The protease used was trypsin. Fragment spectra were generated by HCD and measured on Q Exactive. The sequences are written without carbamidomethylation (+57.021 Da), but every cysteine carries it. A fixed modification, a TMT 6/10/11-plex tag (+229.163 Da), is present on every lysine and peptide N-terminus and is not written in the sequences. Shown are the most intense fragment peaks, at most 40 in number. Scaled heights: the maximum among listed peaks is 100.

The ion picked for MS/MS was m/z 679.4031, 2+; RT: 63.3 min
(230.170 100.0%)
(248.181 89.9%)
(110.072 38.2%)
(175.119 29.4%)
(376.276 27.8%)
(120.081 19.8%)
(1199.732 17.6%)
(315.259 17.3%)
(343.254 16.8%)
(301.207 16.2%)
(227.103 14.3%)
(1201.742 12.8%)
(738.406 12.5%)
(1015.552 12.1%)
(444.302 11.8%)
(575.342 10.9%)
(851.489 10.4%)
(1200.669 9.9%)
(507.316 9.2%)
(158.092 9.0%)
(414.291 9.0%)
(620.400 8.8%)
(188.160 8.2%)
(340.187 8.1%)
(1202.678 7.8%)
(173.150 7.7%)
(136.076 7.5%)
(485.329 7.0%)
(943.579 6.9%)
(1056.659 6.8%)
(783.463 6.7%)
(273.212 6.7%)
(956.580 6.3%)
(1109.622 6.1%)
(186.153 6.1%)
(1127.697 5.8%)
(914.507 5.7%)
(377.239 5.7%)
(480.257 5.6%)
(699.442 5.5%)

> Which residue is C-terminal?
That is lysine (K).

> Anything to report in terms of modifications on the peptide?
The answer is no.

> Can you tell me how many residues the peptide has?
Length: 7 residues.

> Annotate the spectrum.
376.276 y1 +K | 507.316 y2 +M | 620.400 y3 +L | 783.463 y4 +Y | 914.507 y5 +M | 1015.552 y6 +T | 343.254 b1 +I | 444.302 b2 +T | 575.342 b3 +M | 738.406 b4 +Y | 851.489 b5 +L | 315.259 a1 | 136.076 imm. Y | 230.170 whole tag

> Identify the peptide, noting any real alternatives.
ITMYLMK
Reliability: confident, 99%

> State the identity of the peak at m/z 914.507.
The signal at m/z 914.507 is annotated y5: the last 5 residues (MYLMK), charge 1+.

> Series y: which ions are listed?
y1, y2, y3, y4, y5 and y6.

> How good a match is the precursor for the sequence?
Referenced to the computed m/z of 679.4030, the error is +0.1 ppm.

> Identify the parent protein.
Sulfide:quinone oxidoreductase, mitochondrial (Sqor, Q9R112), residues 412 to 418.